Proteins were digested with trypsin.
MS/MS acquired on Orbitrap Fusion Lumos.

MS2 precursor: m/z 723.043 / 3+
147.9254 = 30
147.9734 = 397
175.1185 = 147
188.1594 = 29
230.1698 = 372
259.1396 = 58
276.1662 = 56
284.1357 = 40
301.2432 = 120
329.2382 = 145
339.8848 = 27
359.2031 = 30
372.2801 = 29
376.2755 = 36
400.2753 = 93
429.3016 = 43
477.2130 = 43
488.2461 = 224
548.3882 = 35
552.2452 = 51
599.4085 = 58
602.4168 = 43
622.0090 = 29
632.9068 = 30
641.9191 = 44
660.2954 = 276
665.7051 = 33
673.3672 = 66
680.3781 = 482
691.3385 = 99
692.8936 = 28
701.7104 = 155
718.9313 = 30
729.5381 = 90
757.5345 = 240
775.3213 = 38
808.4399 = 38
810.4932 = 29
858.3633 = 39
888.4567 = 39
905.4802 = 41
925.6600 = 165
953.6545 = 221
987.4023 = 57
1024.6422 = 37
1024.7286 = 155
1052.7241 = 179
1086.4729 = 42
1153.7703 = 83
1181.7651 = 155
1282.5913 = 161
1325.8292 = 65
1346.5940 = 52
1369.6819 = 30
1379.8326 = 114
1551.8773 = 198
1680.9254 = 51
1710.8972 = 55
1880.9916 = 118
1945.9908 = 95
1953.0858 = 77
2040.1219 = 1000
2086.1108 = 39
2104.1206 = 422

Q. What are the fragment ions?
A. {"y1": 175.1185, "y2": 276.1662, "y4": 552.2452, "b1": 329.2382, "b2": 400.2753, "b3": 757.5345, "b5": 953.6545, "b6": 1052.7241, "b7": 1181.7651, "b11^2": 808.4399, "y2-NH3": 259.1396, "y3-CH4SO": 359.2031, "y4-CH4SO": 488.2461, "y6-CH4SO": 660.2954, "y7-CH4SO": 775.3213, "y12-CH4SO": 1346.5940, "b9-CH4SO": 1379.8326, "b11-CH4SO": 1551.8773, "b12-CH4SO": 1680.9254, "a1": 301.2432, "a2": 372.2801, "a3": 729.5381, "a5": 925.6600, "a6": 1024.7286, "a7": 1153.7703, "p-CH4SO^3": 701.7104, "intact tag": 230.1698}

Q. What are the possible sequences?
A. [TMT6plex]-VAK[TMT6plex]PVVEM[Oxidation]DGDEM[Oxidation]TR
Confidence: very high, 99%

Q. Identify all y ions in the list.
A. y1, y2 and y4.

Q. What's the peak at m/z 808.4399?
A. m/z 808.4399, ion b11^2, the first 11 residues (VAKPVVEMDGD), charge 2+.